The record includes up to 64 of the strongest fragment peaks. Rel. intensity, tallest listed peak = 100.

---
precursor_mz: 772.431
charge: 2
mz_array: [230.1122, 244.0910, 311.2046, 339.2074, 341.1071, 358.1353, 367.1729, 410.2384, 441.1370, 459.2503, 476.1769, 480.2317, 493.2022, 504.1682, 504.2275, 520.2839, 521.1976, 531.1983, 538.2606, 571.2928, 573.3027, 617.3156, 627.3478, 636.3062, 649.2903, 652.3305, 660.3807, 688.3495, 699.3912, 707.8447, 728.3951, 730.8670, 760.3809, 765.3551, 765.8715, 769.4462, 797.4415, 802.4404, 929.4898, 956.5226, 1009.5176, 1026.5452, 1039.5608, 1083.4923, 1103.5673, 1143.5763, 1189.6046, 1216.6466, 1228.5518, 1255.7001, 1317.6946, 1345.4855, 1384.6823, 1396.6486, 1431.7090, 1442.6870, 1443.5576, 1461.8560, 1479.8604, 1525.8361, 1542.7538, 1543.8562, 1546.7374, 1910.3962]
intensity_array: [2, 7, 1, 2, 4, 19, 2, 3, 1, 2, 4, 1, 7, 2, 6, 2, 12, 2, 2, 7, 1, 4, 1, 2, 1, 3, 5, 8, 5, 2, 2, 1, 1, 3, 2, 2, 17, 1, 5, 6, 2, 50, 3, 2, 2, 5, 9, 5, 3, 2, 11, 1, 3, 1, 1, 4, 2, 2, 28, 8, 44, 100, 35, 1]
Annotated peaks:
571.2928 → y(5)+
699.3912 → y(6)+
956.5226 → y(9)+
1103.5673 → y(10)+
1216.6466 → y(11)+
1317.6946 → y(12)+
1255.7001 → b(12)+
1039.5608 → y(10)-CH4SO+
627.3478 → b(6)-H2O+
728.3951 → b(7)-H2O+
1543.8562 → parent+
Rank 1: LITIM(ox)GTVKPNANR
Assignment confidence: highly likely
Modified residues: oxidation on M5 | Chemical formula: C66H118N20O20S | Calculated mass: 1542.8552 Da | Share of listed intensity explained: 30% | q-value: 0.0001 | Protein match: Galectin-3 (Lgals3, P16110) | Organism: Mus musculus | Neutral mass: 1542.847 Da | Specificity: one end was not made by the enzyme | Order not shown by the fragments: G6-V8, P10-A12, N13-R14

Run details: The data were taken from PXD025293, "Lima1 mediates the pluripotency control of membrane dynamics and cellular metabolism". The sample derives from Mus musculus. Experimental condition: treatment: proximity-dependent biotinylation of Lima1 interactors; extract: anti-biotin antibody enrichment of biotinylated peptides. Proteins were proteolysed with trypsin. Mass spectrometer used: timsTOF Pro. Multiply charged fragments may be listed at their singly charged m/z, since the data were charge-deconvoluted.